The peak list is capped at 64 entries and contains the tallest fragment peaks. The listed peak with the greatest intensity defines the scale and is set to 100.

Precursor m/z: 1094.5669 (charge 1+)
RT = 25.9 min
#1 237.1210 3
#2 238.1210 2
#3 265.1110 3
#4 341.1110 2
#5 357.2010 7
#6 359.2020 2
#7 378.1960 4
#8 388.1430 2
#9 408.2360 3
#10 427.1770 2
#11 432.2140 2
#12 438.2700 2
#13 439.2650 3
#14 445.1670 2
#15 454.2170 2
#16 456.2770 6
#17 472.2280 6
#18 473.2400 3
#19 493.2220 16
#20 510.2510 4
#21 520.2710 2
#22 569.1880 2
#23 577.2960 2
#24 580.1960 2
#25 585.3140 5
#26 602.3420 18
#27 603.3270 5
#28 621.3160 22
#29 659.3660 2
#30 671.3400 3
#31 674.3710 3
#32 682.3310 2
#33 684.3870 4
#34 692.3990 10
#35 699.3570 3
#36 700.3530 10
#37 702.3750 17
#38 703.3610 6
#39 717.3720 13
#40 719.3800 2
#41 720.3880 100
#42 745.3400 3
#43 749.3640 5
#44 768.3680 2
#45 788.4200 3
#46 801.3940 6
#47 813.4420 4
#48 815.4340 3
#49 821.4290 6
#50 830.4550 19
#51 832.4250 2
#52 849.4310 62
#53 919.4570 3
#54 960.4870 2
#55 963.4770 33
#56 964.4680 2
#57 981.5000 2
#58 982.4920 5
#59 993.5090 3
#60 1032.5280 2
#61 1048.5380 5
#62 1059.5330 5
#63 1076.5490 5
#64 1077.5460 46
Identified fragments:
y5: 602.3420
y6 +D: 717.3720
y7 +L: 830.4550
y8 +Y: 993.5090
b2 +TY: 265.1110
b3 +L: 378.1960
b4 +D: 493.2220
b5 +K: 621.3160
b6 +V: 720.3880
b7 +E: 849.4310
b8 +N: 963.4770
y5-NH3: 585.3140
y6-H2O: 699.3570
y6-NH3: 700.3530
y7-NH3: 813.4420
b6-H2O: 702.3750
b6-NH3: 703.3610
a2: 237.1210
a7: 821.4290
prec-H2O: 1076.5490
prec-NH3: 1077.5460
int. LDKV: 456.2770
int. DKVE: 472.2280
int. YLDK: 520.2710
b8 M+1: 964.4680
Peptide call: TYLDKVENI (very strong)
Modified residues: none; Molecular formula: C49H79N11O17; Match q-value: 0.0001; From protein: Antiviral innate immune response effector IFIT1 (IFIT1, P09914); Neutral mass: 1093.560 Da

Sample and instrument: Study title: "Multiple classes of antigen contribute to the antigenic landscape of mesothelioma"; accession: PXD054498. Sample origin: Homo sapiens. Recorded for this sample: material: pleural effusion cells; clinical group: epithelioid malignant pleural mesothelioma; extract: HLA class I peptides (W6/32 immunoprecipitation). The experiment did not involve protease digestion of the sample. Measurements were performed with Bruker Daltonics timsTOF series as the instrument.